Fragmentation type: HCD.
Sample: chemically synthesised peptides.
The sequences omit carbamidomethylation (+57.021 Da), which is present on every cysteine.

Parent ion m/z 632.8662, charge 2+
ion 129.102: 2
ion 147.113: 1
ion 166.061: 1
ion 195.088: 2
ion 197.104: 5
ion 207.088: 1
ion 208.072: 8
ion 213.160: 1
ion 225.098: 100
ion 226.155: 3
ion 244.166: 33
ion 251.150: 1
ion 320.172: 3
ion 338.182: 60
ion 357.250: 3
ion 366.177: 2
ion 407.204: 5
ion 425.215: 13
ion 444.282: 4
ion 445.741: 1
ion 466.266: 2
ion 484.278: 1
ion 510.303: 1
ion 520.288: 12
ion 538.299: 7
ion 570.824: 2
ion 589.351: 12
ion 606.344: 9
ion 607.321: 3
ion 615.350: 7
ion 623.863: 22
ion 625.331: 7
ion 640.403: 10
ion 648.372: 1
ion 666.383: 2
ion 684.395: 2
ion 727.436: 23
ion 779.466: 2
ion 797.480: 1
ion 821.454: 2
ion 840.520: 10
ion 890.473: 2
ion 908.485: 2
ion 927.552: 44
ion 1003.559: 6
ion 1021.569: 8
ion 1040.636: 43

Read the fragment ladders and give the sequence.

The precursor has m/z 632.8662 and charge 2+, which gives a neutral mass of 1263.718 Da.

y series (read from the C-terminus; start 19.018, water plus a proton):
y1 147.113: +128.095 = K
y2 244.166: +97.053 = P
y3 357.250: +113.084 = L/I
y4 444.282: +87.032 = S
y6 640.403: +196.121 = maybe P + V; order not shown
y7 727.436: +87.033 = S
y8 840.520: +113.084 = L/I
y9 927.552: +87.032 = S
y10 1040.636: +113.084 = L/I
Mass difference, last y ion to MH+: 224.09 = maybe H + S; order not shown

Here is the b series, read from the N-terminus and starting from a proton (1.007):
b2 225.098: +224.091 = maybe H + S; order not shown
b3 338.182: +113.084 = L/I
b4 425.215: +87.033 = S
b5 538.299: +113.084 = L/I
b6 625.331: +87.032 = S
b8 821.454: +196.123 = maybe P + V; order not shown
b9 908.485: +87.031 = S
b10 1021.569: +113.084 = L/I
Last b -> MH+ - H2O (whole peptide): 225.15 = maybe K + P; order not shown

Partial sequence: (224.091 Da)LSLS(196.123 Da)SLPK. I and L are not distinguished.

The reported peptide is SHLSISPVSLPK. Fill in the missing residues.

SH accounts for the 224.091 gap (calc. 224.091).
PV accounts for the 196.123 gap (calc. 196.121).
The whole peptide comes to 1263.719 Da, against 1263.718 measured.

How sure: very strong, 99%
Fragment annotation:
- 225.10: b_2+
- 338.18: b_3+
- 927.55: y_9+
- 1040.64: y_10+
- 244.17: y_2+
- 727.44: y_7+
- 623.86: p-H2O++
- 425.22: b_4+
- 520.29: b_5-H2O+
- 589.35: y_11++
- 840.52: y_8+
- 640.40: y_6+
- 1021.57: b_10+
- 625.33: b_6+
- 538.30: b_5+
- 1003.56: b_10-H2O+
- 197.10: a_2+
- 407.20: b_4-H2O+
- 444.28: y_4+
- 226.16: y_2-H2O+
- 357.25: y_3+
- 320.17: b_3-H2O+
- 607.32: b_6-H2O+
- 821.45: b_8+
- 908.49: b_9+
- 890.47: b_9-H2O+
- 129.10: y_1-H2O+
- 510.30: a_5+
- 445.74: b_9-H2O++
- 147.11: y_1+
- 251.15: internal HL
- 207.09: b_2-H2O+